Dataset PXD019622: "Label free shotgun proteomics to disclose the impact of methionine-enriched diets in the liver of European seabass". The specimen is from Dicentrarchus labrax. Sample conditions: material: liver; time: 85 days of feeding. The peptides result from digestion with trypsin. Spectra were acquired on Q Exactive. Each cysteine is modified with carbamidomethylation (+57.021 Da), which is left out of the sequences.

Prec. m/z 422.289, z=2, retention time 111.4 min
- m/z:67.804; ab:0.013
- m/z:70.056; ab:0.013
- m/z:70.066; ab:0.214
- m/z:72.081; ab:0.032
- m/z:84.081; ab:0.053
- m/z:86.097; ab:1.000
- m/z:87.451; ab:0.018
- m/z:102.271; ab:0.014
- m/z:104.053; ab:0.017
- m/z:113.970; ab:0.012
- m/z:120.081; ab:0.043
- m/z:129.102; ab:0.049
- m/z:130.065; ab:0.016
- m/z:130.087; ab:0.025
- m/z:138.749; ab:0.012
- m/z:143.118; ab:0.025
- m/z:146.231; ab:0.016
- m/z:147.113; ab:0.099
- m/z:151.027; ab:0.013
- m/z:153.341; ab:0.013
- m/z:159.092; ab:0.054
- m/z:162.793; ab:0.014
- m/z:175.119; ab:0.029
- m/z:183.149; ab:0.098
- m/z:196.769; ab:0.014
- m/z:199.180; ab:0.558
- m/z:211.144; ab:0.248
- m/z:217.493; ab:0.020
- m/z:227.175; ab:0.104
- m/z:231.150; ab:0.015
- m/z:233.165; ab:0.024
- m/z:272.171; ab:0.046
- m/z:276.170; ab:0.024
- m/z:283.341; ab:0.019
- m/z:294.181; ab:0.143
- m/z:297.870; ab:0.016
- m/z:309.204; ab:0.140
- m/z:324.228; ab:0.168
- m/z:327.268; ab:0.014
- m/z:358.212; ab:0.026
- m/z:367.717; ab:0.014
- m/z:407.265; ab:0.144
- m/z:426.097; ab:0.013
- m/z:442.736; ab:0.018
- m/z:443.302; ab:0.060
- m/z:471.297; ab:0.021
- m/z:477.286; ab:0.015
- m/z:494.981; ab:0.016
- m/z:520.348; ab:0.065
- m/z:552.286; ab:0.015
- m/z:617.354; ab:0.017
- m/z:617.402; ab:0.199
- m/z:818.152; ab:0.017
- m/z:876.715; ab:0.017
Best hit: LLPLLFK [0.99]
PTMs: none | Monoisotopic mass: 842.5630 Da | Backbone bonds with an ion: 5 of 6 | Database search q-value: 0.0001 | Order not shown by the fragments: none
Fragment ions:
  147.113 y(1)
  294.181 y(2)
  407.265 y(3)
  520.348 y(4)
  617.402 y(5)
  309.204 y(5)²⁺
  227.175 b(2)
  324.228 b(3)
  129.102 y(1)-H2O
  130.087 y(1)-NH3
  276.170 y(2)-H2O
  199.180 a(2)
  183.149 internal LP-CO
  211.144 internal LP
  471.297 internal PLLF
  70.066 Imm-P
  84.081 Imm-K-NH3
  86.097 Imm-L/I
  120.081 Imm-F